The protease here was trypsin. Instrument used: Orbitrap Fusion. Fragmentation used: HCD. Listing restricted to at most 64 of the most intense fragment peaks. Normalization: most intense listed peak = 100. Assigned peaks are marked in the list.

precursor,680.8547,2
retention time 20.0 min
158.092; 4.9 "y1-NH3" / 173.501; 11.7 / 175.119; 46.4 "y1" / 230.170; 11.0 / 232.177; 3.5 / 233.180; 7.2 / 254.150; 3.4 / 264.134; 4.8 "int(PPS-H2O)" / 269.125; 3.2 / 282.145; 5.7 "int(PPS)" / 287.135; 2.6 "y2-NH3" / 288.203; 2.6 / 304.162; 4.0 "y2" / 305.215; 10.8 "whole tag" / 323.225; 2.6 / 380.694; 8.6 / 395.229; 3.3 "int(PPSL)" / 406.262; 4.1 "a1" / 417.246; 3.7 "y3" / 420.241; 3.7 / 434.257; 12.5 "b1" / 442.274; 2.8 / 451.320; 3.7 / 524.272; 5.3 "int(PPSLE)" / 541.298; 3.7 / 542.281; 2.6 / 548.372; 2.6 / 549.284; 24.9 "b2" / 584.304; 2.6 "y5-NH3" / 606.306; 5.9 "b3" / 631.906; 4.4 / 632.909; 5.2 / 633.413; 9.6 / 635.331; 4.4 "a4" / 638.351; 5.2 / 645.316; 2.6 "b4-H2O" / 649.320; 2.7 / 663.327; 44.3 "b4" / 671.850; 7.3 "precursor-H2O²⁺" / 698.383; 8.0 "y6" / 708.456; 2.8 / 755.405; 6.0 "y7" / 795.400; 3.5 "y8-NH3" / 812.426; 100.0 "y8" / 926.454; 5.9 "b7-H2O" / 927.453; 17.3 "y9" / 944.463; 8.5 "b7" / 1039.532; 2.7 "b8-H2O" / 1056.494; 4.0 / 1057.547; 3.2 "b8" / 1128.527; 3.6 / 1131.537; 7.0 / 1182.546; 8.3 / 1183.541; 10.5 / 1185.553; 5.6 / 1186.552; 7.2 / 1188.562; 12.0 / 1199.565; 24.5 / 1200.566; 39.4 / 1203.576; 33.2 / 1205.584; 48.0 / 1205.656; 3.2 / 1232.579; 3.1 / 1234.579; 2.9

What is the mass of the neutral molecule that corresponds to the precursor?
1359.695 Da = 2 × (m/z − 1.00728).

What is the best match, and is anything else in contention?
* [TMTpro]-EDGGPPSLER: very strong, 99%

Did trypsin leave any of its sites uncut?
The peptide contains none.

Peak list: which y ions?
y1, y2, y3, y6, y7, y8 and y9.

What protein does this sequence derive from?
Inverted formin 2 (Inf2, A0ABK0LVR6), residues 1105 to 1114; it is shared, with other genes numbering 1.

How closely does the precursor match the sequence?
Compared with the calculated m/z (680.8550), the error amounts to -0.5 ppm.